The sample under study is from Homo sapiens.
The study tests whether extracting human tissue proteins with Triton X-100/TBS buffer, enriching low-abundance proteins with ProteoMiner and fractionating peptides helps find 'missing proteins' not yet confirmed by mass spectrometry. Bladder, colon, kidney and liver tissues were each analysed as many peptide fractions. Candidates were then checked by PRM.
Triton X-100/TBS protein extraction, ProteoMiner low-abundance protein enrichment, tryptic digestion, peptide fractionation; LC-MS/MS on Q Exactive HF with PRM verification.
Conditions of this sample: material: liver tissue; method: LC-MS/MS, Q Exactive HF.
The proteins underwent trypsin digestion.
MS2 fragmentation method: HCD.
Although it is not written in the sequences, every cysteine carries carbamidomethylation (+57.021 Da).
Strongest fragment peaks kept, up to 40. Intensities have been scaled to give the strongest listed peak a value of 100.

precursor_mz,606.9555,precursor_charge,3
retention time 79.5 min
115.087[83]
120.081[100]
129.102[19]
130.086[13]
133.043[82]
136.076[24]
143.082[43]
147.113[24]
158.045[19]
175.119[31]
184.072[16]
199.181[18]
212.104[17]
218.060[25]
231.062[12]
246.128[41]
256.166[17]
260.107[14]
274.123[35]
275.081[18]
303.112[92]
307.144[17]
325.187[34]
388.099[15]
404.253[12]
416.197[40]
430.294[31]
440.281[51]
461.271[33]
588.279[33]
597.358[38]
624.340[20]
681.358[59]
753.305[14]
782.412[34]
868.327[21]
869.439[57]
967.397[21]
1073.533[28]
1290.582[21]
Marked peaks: 147.113: y1 | 404.253: y4 | 461.271: y5 | 624.340: y6 | 681.358: y7 | 782.412: y8 | 869.439: y9 | 1073.533: y11 | 1290.582: y13 | 143.082: b1 | 303.112: b2 | 416.197: b3 | 129.102: y1-H2O | 130.086: y1-NH3 | 115.087: a1 | 218.060: internal-GC | 246.128: internal-CL-CO | 274.123: internal-CL | 275.081: internal-GCG | 120.081: imm F | 133.043: imm C(cam) | 136.076: imm Y
Proposed peptides:
  [Carbamyl]-VCLIGCGFSTGYGSAVK 0.99
PTMs: carbamylation on the N-terminus
Error: +0.3 ppm
Protein's organism: Homo sapiens
Precursor neutral mass: 1817.845 Da
Residues whose order the peaks leave open: G5-C6, G7-F8, S14-V16